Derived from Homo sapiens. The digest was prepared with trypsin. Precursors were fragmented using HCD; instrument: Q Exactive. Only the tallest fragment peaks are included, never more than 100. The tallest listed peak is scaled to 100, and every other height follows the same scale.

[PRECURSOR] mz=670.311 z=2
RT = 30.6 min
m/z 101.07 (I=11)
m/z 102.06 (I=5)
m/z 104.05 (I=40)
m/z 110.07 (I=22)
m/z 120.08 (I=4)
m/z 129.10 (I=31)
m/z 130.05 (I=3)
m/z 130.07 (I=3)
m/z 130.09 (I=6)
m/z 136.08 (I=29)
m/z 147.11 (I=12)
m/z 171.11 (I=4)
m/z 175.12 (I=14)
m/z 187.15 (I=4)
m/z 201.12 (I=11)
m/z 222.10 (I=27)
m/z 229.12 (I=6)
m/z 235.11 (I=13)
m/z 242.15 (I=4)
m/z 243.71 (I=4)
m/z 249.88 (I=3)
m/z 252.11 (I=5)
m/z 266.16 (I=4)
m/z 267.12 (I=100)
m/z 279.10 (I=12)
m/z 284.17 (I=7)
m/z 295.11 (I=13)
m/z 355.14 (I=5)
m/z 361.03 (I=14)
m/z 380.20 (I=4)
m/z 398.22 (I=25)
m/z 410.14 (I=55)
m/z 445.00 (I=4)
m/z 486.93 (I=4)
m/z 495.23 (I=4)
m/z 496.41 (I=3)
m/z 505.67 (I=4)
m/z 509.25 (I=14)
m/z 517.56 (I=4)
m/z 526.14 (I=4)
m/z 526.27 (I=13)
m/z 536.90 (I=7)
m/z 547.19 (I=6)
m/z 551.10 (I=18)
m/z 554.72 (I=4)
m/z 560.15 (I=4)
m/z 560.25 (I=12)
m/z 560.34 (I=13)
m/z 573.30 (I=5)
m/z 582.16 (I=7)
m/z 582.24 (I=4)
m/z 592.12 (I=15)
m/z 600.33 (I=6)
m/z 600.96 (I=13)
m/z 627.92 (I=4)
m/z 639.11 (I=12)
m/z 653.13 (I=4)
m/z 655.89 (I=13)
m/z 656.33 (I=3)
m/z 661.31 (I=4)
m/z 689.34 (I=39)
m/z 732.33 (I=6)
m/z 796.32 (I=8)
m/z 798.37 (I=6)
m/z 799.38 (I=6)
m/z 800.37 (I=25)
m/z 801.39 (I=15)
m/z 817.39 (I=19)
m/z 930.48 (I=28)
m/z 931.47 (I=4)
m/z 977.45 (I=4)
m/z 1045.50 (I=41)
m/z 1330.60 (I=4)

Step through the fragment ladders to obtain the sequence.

The precursor m/z of 670.311 at charge 2+ translates to a neutral mass of 1338.607 Da.

y ions, from the C-terminus, starting at water plus a proton (19.018):
y1 147.11: +128.09 = K
y2 284.17: +137.06 = H
y(n) 398.22: +114.05 = possibly N, or G + G
y(n) 526.27: +128.05 = Q
y(n) 689.34: +163.07 = Y
y(n) 817.39: +128.05 = Q
y(n) 930.48: +113.09 = L/I
y(n) 1045.50: +115.02 = D
MH+ exceeds the last y ion by 294.11, corresponding to tentatively F + M(+15.99), or M + Y, order unknown

The b ions, taken from the N-terminus, build up from a proton (1.007):
b2 295.11: +294.10 = tentatively F + M(+15.99), or M + Y, order unknown
b3 410.14: +115.03 = D

Together the steps give [294.10]DLQYQ[114.05]HK, with each open stretch written as its mass. I and L are not distinguished.

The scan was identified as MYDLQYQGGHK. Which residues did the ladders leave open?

294.10: MY, 294.104 by calculation
114.05: GG, 114.043 by calculation
Peptide mass: 1338.603 Da (calculated).

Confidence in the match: near certain
Peak labels: 101.07 = immonium Q; 104.05 = immonium M; 110.07 = immonium H; 129.10 = y(1)-H2O; 130.09 = y(1)-NH3; 136.08 = immonium Y; 147.11 = y(1); 201.12 = DL-CO internal; 229.12 = DL internal; 242.15 = LQ internal; 252.11 = GGH internal; 266.16 = y(2)-H2O; 267.12 = a(2); 279.10 = YD internal; 284.17 = y(2); 295.11 = b(2); 380.20 = y(4)-H2O; 398.22 = y(4); 410.14 = b(3); 509.25 = y(5)-NH3; 526.27 = y(5); 661.31 = parent-H2O++; 689.34 = y(6); 800.37 = y(7)-NH3; 817.39 = y(7); 930.48 = y(8); 1045.50 = y(9)